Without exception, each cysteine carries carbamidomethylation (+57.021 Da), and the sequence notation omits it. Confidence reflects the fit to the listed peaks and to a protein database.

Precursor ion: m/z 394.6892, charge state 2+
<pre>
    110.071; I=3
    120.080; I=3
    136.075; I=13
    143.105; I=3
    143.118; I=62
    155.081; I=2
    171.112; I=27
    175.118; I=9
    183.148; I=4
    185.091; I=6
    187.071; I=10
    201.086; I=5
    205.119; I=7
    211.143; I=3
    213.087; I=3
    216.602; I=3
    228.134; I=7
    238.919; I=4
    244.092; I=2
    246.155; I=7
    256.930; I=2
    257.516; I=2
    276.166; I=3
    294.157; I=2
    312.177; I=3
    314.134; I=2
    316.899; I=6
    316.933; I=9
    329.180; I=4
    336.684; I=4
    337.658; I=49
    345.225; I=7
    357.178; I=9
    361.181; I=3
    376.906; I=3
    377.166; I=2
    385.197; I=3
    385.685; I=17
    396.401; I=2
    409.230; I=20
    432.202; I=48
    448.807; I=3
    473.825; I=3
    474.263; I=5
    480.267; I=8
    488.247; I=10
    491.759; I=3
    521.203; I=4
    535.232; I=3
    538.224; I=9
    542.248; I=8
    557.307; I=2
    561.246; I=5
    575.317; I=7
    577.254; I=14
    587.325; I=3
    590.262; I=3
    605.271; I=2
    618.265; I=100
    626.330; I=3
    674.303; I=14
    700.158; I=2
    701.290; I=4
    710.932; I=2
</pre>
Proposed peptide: GIGEPCR
Assignment confidence: moderate, 70%
Assigned peaks:
143.118  a2
171.112  b2
175.118  y1
187.071  internal-GE
228.134  b3
329.180  a4
357.178  b4
385.685  parent-H2O++
432.202  y3
561.246  y4
618.265  y5

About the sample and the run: Sample conditions: run type: standard. For these spectra the fragmentation method was HCD. No biological sample was used; the peptides were synthesised.